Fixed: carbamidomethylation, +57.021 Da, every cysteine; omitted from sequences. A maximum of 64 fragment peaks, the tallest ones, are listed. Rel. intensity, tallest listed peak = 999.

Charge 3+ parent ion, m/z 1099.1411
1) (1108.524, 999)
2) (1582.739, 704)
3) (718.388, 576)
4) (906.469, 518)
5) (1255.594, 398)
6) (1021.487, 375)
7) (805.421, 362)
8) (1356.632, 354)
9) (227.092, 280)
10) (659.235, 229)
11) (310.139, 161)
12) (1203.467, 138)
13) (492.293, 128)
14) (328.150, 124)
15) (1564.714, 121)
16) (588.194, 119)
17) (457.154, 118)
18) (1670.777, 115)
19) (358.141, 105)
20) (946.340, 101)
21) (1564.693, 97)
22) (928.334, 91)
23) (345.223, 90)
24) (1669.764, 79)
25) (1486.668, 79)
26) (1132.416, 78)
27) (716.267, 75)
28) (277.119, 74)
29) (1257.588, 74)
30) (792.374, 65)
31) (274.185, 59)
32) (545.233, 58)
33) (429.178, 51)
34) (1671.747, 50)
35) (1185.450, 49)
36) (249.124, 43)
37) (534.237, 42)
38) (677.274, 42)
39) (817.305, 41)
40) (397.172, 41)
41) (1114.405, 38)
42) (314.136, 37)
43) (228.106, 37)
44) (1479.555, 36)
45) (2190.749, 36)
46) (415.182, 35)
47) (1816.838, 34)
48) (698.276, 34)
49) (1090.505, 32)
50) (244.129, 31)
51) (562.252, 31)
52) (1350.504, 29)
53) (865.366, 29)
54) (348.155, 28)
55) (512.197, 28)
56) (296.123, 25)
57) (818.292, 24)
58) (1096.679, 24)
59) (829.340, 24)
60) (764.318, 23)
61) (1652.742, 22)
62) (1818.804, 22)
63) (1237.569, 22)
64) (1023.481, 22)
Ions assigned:
* 274.185 = y2 +VR
* 345.223 = y3 +A
* 492.293 = y4 +F
* 718.388 = y6 +PE
* 805.421 = y7 +S
* 906.469 = y8 +T
* 1021.487 = y9 +D
* 1108.524 = y10 +S
* 1255.594 = y11 +F
* 1356.632 = y12 +T
* 1582.739 = y14 +PE
* 1669.764 = y15 +S
* 1816.838 = y16 +F
* 457.154 = b4
* 588.194 = b5 +M
* 659.235 = b6 +A
* 716.267 = b7 +G
* 817.305 = b8 +T
* 946.340 = b9 +E
* 1132.416 = b10 +W
* 1203.467 = b11 +A
* 1350.504 = b12 +F
* 1479.555 = b13 +E
* 1090.505 = y10-H2O
* 1237.569 = y11-H2O
* 1564.714 = y14-H2O
* 1652.742 = y15-NH3
* 928.334 = b9-H2O
* 1114.405 = b10-H2O
* 1185.450 = b11-H2O
* 249.124 = internal-TF
* 277.119 = internal-FE
* 296.123 = internal-SPE-H2O
* 310.139 = internal-PET-H2O
* 314.136 = internal-SPE
* 328.150 = internal-PET
* 348.155 = internal-AFE
* 358.141 = internal-PEM
* 415.182 = internal-SPET
* 429.178 = internal-PEMA
* 534.237 = internal-EWAF
* 562.252 = internal-PETFS
* 677.274 = internal-PETFSD
* 1670.777 = y15 isotope
ID: DDPEMAGTEWAFEFSPETFSDTSPEFAVR (confidence 99%)
Modifications: none; Monoisotopic mass: 3294.3976 Da; Precursor error: +1.2 ppm; Share of listed intensity explained: 87%; Protein match: 2-isopropylmalate synthase (SMACR_05453, A0A8S8ZLV2); Organism: Sordaria macrospora; Measured neutral mass: 3294.401 Da

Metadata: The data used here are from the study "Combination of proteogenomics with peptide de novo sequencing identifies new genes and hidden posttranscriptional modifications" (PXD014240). The sample originates from Sordaria macrospora. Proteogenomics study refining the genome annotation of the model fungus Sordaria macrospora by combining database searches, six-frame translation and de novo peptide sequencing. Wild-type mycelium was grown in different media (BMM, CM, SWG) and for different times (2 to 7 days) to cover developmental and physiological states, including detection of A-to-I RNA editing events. Conditions of this sample: strain: R19027 (wild type); genotype: wild type; genome: PRJNA391581; material: mycelium; time: 7 days; medium: BMM liquid medium; method: trypsin digestion, pH 8. The proteins were cleaved with trypsin.